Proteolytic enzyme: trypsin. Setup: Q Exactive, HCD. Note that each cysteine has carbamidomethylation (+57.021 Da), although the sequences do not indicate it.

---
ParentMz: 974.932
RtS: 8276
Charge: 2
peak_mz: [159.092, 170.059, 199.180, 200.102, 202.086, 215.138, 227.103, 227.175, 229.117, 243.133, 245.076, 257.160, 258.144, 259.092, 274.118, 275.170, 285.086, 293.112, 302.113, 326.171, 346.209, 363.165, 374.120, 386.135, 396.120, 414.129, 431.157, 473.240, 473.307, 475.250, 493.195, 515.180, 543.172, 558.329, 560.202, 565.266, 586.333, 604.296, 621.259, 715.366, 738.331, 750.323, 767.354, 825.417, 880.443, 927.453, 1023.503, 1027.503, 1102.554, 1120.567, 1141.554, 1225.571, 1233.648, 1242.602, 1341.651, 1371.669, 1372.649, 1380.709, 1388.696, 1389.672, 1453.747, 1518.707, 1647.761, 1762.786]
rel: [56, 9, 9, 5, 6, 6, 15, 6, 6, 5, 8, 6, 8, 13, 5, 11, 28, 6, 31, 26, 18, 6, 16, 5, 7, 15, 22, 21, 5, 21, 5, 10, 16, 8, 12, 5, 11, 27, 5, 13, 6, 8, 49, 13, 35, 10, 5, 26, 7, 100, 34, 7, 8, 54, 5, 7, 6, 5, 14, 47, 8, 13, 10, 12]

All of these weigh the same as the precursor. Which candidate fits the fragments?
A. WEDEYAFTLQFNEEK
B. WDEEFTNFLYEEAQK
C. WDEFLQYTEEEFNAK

B, namely WDEEFTNFLYEEAQK.

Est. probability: 99%
Fragment ions:
159.092: imm W
200.102: int. AQ
245.076: int. DE
257.160: y2-H2O
258.144: y2-NH3
259.092: int. EE
274.118: a2
275.170: y2
293.112: int. YE
302.113: b2
346.209: y3
363.165: int. FTN
374.120: int. DEE
431.157: b3
475.250: y4
493.195: int. YEEA
560.202: b4
604.296: y5
750.323: y6-NH3
767.354: y6
880.443: y7
1027.503: y8
1141.554: y9
1225.571: y10-NH3
1242.602: y10
1371.669: y11-H2O
1372.649: y11-NH3
1389.672: y11
1518.707: y12
1647.761: y13
1762.786: y14